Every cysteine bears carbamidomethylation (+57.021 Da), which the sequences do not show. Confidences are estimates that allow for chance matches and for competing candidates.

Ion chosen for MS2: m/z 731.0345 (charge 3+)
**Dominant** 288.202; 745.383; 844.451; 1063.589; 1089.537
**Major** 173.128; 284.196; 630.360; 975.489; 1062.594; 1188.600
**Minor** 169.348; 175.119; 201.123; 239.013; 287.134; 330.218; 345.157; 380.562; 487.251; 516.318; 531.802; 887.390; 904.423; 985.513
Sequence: TVTNAVCSAVVNMVDNLDIR (99%)
Mods: only the fixed ones | Molecular formula: C90H155N27O32S2 | Matched intensity: 75% | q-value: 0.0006 | Protein match: Pyruvate kinase (pyk, E6MFV3) | Neutral mass: 2190.082 Da
Peak annotations:
173.128,a2
175.119,y1
201.123,b2
287.134,internal TNA
288.202,y2
345.157,internal VNM
487.251,b5
516.318,y4
630.360,y5
745.383,y6
844.451,y7
887.390,b9-NH3
904.423,b9
975.489,y8
1089.537,y9
1188.600,y10

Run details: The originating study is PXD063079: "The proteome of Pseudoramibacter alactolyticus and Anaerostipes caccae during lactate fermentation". Species in the dataset: Anaerostipes caccae and Pseudoramibacter alactolyticus. The digesting enzyme was trypsin. Setup: Q Exactive, HCD.